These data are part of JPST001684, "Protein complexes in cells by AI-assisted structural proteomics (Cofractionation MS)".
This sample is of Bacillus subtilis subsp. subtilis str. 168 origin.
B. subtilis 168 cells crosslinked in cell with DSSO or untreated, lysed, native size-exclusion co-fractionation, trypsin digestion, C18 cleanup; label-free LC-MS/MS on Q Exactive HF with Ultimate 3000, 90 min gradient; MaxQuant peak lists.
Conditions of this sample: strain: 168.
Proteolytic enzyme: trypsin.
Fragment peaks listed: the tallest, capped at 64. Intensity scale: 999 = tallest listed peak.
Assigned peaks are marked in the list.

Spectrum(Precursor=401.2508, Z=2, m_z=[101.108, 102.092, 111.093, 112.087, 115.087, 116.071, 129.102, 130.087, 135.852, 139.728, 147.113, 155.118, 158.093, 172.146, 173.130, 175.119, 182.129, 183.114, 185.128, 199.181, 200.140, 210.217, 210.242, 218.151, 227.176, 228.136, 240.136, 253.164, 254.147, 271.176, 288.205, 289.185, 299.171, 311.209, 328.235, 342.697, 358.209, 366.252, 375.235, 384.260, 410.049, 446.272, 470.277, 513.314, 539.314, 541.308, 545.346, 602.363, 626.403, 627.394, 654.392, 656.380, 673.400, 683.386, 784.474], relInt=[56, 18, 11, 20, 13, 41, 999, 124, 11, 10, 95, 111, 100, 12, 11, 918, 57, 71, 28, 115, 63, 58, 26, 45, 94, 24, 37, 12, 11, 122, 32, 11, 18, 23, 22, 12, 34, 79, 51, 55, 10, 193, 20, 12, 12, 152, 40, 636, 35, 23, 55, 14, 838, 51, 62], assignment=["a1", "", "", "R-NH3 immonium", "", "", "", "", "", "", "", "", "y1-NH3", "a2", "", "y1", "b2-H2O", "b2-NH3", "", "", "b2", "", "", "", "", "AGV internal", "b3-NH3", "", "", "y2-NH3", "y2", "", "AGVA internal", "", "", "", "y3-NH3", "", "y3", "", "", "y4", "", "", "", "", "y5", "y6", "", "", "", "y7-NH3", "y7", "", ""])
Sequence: KAGVASLR
Match confidence: 99%
Mods: none; Theoretical neutral mass: 800.4868 Da; Intensity explained: 58%; Bonds covered: 7 of 7; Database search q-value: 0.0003; From protein: ATP synthase subunit delta (atpH, P37811); Measured neutral mass: 800.487 Da; Residues whose order the peaks leave open: none